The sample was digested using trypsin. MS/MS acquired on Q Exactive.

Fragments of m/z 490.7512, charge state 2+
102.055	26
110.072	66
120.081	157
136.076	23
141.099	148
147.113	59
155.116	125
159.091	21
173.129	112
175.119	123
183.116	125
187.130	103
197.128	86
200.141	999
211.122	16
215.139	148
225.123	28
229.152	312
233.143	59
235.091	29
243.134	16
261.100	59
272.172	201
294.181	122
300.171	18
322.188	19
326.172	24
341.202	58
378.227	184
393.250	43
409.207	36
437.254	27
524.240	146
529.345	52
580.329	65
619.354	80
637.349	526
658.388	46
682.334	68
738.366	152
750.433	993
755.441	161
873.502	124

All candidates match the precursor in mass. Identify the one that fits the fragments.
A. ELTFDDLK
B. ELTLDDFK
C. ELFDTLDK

B; ELTLDDFK.

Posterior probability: 99%
Explained peaks: 102.055 = a1, 120.081 = immonium F, 147.113 = y1, 215.139 = a2, 225.123 = b2-H2O, 243.134 = b2, 294.181 = y2, 326.172 = b3-H2O, 409.207 = y3, 524.240 = y4, 738.366 = y6